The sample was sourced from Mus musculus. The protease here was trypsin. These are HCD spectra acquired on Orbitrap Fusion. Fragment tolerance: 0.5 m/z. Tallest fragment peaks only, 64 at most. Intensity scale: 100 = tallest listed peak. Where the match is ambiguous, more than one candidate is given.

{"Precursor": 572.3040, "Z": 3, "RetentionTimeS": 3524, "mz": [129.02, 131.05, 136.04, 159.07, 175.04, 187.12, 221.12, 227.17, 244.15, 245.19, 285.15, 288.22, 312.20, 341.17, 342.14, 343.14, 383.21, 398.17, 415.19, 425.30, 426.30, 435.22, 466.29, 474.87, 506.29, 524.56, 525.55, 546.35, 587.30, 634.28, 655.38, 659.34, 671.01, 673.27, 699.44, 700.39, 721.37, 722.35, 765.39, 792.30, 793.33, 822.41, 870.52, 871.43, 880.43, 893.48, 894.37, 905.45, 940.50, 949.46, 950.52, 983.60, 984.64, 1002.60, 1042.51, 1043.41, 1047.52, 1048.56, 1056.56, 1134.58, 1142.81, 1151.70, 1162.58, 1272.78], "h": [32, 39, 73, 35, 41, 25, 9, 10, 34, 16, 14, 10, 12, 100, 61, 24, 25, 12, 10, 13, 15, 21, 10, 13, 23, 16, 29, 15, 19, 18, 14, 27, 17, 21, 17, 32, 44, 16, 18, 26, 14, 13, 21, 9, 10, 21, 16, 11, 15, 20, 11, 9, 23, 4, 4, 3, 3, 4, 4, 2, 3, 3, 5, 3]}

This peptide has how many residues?
15 residues long.

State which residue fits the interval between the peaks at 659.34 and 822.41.
The interval measures 163.07 and matches tyrosine (Y), residue mass 163.06.

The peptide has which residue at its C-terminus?
Residue: arginine (R).

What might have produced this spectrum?
KNATMLYTASQAFLR
Assignment confidence: 0.99
Lower-ranked matches: -

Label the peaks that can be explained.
{"136.04": "immonium Y", "175.04": "y1+", "288.22": "y2+", "398.17": "b4-NH3+", "415.19": "b4+", "435.22": "y3+", "506.29": "y4+", "546.35": "b5+", "634.28": "y5+", "659.34": "b6+", "721.37": "y6+", "722.35": "y6+ isotope", "792.30": "y7+", "793.33": "y7+ isotope", "822.41": "b7+", "893.48": "y8+", "905.45": "b8-H2O+", "1056.56": "y9+", "1151.70": "y10-H2O+"}